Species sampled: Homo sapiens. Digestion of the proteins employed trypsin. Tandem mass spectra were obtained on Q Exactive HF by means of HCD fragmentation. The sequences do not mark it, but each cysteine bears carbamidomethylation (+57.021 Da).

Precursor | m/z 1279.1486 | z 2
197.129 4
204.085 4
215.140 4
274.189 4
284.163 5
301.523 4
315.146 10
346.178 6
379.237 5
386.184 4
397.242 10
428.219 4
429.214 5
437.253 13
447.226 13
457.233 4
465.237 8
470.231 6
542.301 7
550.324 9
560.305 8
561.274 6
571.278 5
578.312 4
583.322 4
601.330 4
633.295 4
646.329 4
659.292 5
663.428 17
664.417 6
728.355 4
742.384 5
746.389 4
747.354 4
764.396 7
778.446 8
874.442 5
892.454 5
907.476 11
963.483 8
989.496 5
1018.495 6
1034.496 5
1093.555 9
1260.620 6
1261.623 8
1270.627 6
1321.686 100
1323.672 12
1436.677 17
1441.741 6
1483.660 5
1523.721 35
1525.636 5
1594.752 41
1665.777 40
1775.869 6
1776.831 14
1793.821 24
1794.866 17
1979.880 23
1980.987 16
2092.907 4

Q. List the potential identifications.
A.
1. YSLTLWQAASDPMSVEDLLYVR	almost certain, 99%

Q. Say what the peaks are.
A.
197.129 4 internal-LT-18
204.085 4 ?
215.140 4 internal-LT
274.189 4 y2
284.163 5 ?
301.523 4 ?
315.146 10 internal-WQ
346.178 6 b3-18
379.237 5 ?
386.184 4 internal-WQA
397.242 10 ?
428.219 4 ?
429.214 5 ?
437.253 13 y3
447.226 13 b4-18
457.233 4 ?
465.237 8 b4
470.231 6 ?
542.301 7 ?
550.324 9 y4
560.305 8 b5-18
561.274 6 ?
571.278 5 ?
578.312 4 b5
583.322 4 ?
601.330 4 ?
633.295 4 ?
646.329 4 ?
659.292 5 ?
663.428 17 y5
664.417 6 ?
728.355 4 ?
742.384 5 ?
746.389 4 b6-18
747.354 4 ?
764.396 7 b6
778.446 8 y6
874.442 5 b7-18
892.454 5 b7
907.476 11 y7
963.483 8 b8
989.496 5 ?
1018.495 6 ?
1034.496 5 ?
1093.555 9 ?
1260.620 6 ?
1261.623 8 ?
1270.627 6 precursor-17^2+
1321.686 100 y11
1323.672 12 ?
1436.677 17 ?
1441.741 6 ?
1483.660 5 ?
1523.721 35 y13
1525.636 5 ?
1594.752 41 y14
1665.777 40 ?
1775.869 6 y16-18
1776.831 14 y16-17
1793.821 24 ?
1794.866 17 ?
1979.880 23 ?
1980.987 16 ?
2092.907 4 ?

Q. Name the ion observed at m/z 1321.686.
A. The peak at m/z 1321.686 is the ion y11, which here means the last 11 residues (PMSVEDLLYVR), charge 1+.